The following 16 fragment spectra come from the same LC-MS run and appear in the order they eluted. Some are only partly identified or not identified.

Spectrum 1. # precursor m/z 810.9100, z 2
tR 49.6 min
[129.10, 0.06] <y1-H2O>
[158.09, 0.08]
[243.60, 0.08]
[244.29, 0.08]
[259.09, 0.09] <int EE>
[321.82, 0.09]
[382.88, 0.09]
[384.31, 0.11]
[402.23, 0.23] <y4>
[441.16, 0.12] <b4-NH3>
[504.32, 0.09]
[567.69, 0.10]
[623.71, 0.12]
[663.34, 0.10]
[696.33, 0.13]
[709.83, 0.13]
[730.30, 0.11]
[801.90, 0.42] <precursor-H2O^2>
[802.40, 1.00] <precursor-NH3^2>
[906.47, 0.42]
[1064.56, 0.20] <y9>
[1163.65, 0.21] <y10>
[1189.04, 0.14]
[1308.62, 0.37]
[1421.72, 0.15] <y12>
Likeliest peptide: QAEEVYEKIEGPTK
Probability correct: 0.90
PTMs: none | Matched intensity: 52% | Cleavages seen: 4 of 13 | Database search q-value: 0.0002 | Order taken from the database: Q1-A2, Y6-E10, G11-K14

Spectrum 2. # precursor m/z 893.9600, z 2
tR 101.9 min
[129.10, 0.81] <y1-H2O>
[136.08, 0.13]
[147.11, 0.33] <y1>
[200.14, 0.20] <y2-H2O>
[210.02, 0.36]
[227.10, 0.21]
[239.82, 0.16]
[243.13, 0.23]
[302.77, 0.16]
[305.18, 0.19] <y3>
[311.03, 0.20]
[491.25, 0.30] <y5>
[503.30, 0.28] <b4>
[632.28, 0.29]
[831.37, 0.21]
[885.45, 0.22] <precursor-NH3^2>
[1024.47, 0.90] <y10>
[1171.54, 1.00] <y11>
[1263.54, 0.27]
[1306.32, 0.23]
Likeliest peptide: KFNLLFSNGQFGESAK
Probability correct: 0.90
PTMs: none | Matched intensity: 63% | Cleavages seen: 6 of 15 | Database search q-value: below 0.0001 | Order taken from the database: K1-L4, S7-F11, G12-E13, S14-A15

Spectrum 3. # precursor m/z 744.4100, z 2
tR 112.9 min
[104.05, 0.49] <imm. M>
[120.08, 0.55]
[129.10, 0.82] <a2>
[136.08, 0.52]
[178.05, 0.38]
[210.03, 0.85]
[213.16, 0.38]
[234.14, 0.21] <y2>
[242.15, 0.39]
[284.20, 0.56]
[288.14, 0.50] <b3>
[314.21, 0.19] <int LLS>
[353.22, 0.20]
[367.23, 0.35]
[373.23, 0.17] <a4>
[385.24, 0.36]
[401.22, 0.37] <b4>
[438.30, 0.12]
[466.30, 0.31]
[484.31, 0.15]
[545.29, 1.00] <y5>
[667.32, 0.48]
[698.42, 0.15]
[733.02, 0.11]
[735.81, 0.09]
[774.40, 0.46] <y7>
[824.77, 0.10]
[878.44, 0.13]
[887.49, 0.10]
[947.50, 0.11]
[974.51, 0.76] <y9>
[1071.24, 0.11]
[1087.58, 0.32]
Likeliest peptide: VGMLLSITQPVDSK
Probability correct: 0.99
PTMs: none | Matched intensity: 42% | Cleavages seen: 6 of 13 | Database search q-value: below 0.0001 | Order taken from the database: V1-M3, S6-I7, T8-Q9, P10-D12, S13-K14

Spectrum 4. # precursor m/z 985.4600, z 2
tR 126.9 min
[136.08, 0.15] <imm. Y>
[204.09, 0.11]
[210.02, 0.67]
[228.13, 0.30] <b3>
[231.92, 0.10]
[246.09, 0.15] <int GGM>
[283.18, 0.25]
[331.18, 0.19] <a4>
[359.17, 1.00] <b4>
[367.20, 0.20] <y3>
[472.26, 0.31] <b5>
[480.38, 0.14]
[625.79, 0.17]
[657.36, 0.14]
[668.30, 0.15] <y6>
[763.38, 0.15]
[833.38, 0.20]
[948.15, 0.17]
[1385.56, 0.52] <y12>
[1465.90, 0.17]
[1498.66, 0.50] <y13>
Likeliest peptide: IGGMIINTC[+57.0215]GWVDGEGYK
Probability correct: 0.90
PTMs: carbamidomethylation on C9 | Matched intensity: 60% | Cleavages seen: 6 of 17 | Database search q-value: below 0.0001 | Order taken from the database: I1-G3, N7-V12, D13-E15, G16-K18

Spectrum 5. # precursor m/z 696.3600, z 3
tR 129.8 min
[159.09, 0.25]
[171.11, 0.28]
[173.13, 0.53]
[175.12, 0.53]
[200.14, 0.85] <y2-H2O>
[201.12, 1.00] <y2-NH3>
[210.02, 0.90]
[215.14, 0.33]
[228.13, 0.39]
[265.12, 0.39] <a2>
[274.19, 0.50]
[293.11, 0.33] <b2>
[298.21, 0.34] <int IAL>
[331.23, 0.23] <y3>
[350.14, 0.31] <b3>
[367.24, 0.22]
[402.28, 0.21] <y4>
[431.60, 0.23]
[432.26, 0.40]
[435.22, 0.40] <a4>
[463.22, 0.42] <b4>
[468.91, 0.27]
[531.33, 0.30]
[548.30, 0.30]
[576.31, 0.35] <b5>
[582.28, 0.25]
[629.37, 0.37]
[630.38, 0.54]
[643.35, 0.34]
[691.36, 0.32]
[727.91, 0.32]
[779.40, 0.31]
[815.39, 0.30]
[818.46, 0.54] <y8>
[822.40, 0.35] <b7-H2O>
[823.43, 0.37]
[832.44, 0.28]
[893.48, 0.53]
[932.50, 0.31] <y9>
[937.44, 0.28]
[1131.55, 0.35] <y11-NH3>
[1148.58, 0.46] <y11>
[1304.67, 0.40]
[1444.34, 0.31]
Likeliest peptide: YEGILYTVDTNDSTIALAK
Probability correct: 0.99
PTMs: none | Matched intensity: 40% | Cleavages seen: 9 of 18 | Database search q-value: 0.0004 | Order taken from the database: Y1-E2, Y6-V8, D9-T10, D12-I15, L17-K19

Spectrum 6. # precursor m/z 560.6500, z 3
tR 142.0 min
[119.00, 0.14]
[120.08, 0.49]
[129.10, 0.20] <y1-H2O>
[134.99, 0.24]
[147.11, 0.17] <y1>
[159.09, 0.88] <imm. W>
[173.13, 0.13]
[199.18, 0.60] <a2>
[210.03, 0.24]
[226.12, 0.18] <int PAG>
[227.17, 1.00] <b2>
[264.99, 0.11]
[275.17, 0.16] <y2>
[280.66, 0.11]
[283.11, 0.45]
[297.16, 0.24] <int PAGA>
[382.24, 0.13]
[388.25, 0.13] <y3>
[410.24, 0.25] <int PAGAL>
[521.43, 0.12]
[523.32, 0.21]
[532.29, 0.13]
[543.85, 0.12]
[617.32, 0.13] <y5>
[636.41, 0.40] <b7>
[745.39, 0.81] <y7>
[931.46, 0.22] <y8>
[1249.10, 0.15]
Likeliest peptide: LLIPAGALWGANDIQK
Probability correct: 0.90
PTMs: none | Matched intensity: 66% | Cleavages seen: 8 of 15 | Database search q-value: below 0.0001 | Order taken from the database: I3-A7, G10-A11, N12-D13

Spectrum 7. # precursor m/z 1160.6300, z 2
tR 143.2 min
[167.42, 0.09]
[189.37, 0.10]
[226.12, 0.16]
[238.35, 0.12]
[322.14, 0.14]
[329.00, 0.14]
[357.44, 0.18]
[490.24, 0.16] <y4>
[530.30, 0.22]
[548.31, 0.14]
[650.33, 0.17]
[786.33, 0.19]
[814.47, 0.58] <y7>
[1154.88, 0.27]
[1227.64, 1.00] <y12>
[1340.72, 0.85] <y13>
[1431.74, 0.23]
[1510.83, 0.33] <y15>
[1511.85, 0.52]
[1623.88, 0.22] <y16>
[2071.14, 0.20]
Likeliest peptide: YVSAYLLAVLGGNANPKVDDLK
Probability correct: 0.90
PTMs: none | Matched intensity: 52% | Cleavages seen: 6 of 21 | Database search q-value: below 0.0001 | Order taken from the database: Y1-L6, A8-V9, G11-N15, P16-V18, D19-K22

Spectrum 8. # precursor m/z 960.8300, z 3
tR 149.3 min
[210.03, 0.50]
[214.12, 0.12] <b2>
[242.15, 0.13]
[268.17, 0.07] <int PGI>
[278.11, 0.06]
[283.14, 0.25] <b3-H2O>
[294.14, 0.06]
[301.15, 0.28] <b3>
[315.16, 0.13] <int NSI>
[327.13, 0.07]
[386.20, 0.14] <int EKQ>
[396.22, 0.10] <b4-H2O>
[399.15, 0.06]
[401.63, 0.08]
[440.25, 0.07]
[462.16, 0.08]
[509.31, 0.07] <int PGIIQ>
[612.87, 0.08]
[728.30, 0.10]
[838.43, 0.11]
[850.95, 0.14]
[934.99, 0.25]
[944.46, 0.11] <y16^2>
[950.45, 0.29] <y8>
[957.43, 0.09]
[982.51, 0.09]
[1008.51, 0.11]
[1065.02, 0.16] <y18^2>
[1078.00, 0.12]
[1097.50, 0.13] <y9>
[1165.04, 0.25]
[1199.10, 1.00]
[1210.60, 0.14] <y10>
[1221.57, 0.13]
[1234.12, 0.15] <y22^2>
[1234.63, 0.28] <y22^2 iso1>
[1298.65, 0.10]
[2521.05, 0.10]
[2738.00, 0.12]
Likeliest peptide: VNSIAPGIIQTDFSQVLFSDESEKQK
Probability correct: 0.90
PTMs: none | Matched intensity: 38% | Cleavages seen: 8 of 25 | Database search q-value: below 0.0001 | Order taken from the database: V1-N2, A5-I8, I9-Q10, T11-V16, S19-K26

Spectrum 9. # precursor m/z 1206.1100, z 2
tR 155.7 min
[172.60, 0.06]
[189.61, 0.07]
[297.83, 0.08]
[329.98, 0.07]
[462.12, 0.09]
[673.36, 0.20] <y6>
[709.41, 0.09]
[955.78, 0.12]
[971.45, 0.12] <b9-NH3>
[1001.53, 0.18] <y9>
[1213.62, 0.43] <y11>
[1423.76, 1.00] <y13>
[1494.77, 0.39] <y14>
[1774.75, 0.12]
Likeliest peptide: DNAIDQFLAPIPDSQIPQSVSR
Probability correct: 0.60
Alternatives: something else (0.40)

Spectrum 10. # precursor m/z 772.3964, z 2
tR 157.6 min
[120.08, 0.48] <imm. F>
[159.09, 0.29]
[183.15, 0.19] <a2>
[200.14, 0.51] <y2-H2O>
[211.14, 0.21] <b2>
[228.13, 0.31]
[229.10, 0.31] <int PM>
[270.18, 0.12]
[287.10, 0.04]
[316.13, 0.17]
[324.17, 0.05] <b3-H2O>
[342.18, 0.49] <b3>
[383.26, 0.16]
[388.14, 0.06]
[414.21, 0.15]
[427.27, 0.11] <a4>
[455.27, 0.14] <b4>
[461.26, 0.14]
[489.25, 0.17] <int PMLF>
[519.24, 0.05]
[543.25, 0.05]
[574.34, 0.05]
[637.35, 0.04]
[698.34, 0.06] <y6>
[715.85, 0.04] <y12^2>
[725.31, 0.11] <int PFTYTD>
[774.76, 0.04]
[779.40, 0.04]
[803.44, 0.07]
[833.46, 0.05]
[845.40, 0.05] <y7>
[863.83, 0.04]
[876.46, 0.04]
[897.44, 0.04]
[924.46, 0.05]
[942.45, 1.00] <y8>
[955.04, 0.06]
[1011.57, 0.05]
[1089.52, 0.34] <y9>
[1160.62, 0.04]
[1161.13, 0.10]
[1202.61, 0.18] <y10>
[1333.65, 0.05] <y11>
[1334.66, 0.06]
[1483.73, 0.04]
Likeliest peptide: LPMLFPFTYTDAK
Probability correct: 0.99
PTMs: none | Matched intensity: 66% | Cleavages seen: 7 of 12 | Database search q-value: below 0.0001 | Order taken from the database: T8-K13

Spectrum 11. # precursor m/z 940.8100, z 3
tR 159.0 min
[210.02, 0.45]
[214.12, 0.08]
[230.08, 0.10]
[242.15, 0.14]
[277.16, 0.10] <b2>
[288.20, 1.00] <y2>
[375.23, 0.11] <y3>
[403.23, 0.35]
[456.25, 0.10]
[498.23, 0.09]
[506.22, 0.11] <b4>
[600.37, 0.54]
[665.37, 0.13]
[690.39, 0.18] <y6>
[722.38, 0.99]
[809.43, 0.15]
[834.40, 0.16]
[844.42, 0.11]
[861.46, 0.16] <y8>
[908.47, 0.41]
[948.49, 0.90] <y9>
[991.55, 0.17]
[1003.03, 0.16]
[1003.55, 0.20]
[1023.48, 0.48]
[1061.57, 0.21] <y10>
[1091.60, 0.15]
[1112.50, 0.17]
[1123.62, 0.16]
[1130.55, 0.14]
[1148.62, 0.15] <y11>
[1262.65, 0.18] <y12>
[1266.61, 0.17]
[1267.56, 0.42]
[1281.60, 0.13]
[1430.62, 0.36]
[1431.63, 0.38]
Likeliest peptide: LYNDVQEPLLNSATNSLSGNPFASLR
Probability correct: 0.90
PTMs: none | Matched intensity: 31% | Cleavages seen: 10 of 25 | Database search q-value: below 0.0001 | Order taken from the database: L1-Y2, N3-D4, V5-T14, G19-N20, P21-A23, L25-R26

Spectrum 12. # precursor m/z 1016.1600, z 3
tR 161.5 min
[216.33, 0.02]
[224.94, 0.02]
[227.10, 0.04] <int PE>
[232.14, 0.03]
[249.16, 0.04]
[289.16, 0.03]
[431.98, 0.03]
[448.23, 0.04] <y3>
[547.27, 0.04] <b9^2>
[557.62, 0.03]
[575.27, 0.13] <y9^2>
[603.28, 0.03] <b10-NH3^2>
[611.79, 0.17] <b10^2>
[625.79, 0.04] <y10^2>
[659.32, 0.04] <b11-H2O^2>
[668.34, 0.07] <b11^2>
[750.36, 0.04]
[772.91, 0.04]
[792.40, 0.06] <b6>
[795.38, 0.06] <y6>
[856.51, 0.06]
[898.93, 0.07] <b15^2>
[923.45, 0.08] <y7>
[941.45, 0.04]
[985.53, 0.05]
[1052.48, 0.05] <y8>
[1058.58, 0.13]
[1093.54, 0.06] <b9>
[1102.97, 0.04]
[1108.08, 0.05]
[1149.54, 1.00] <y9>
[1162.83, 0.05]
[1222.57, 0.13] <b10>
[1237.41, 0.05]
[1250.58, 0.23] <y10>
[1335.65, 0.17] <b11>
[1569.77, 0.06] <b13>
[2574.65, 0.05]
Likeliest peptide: EFRPYVTAEELYANLTPEQAEFC[+57.0215]IR
Probability correct: 0.90
PTMs: carbamidomethylation on C23 | Matched intensity: 76% | Cleavages seen: 11 of 24 | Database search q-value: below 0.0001 | Order taken from the database: E1-V6, T7-E9, Y12-A13, N14-L15, A20-F22, C23-R25

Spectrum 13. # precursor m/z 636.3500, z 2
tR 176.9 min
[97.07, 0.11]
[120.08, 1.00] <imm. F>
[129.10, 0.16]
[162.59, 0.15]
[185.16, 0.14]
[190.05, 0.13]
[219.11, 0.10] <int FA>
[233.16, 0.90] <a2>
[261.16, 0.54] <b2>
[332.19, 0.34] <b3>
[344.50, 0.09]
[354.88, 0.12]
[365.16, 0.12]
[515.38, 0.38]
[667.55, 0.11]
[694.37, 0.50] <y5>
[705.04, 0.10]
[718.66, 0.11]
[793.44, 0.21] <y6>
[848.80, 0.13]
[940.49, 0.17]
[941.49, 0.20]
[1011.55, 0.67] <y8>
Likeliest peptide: LFAFVLQFMR
Probability correct: 0.90
PTMs: none | Matched intensity: 66% | Cleavages seen: 4 of 9 | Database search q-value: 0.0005 | Order taken from the database: L1-F2, L6-R10

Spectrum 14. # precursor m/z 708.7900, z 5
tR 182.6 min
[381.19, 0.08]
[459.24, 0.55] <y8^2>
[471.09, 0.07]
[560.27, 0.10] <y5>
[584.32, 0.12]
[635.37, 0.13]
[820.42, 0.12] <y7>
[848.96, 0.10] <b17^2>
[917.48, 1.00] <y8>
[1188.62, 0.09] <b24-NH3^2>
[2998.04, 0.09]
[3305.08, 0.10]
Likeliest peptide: LSLFVTHGGLASVTELALMGKPAVMVPLFADQAR
Probability correct: 0.60
Alternatives: something else (0.40)

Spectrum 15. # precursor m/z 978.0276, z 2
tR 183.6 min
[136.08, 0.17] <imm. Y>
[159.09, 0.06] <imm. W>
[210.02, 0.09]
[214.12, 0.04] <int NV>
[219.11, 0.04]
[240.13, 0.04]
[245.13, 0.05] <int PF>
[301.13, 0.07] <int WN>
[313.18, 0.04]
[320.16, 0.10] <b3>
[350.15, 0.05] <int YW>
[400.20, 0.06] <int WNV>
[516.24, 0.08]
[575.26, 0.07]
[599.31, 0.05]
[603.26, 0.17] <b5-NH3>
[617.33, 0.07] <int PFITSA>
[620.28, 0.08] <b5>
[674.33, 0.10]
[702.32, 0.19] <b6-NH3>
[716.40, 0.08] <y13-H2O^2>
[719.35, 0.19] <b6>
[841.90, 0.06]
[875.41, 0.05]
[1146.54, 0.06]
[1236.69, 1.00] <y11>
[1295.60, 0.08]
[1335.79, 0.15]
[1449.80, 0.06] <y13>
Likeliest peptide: VGYWNVPFITSAVLFNK
Probability correct: 0.90
PTMs: none | Matched intensity: 73% | Cleavages seen: 4 of 16 | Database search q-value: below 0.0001 | Order taken from the database: V1-Y3, P7-K17

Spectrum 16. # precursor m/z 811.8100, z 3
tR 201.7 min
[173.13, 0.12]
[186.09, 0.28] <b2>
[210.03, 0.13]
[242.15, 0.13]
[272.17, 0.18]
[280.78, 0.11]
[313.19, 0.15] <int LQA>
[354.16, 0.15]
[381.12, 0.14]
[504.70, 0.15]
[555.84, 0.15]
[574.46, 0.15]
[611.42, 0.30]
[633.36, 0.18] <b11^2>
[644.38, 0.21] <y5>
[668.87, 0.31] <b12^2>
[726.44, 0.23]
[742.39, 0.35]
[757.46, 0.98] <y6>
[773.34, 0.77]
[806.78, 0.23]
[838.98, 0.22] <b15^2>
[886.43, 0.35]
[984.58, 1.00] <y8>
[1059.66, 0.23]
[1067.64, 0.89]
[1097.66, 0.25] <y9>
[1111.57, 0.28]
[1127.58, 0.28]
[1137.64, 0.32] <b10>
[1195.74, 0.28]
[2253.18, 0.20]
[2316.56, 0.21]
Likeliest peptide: GQMIDRPLLLQALNIIQLVER
Probability correct: 0.90
PTMs: none | Matched intensity: 39% | Cleavages seen: 7 of 20 | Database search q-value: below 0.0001 | Order taken from the database: G1-Q2, M3-L10, N14-I15, Q17-R21

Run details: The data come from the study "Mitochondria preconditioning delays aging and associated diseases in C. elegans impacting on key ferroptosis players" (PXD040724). Sample source (organism): Caenorhabditis elegans. Recorded for this sample: material: whole worms; extract: tryptic digest of worm lysate. The protease here was trypsin. The measurements were made on Q Exactive.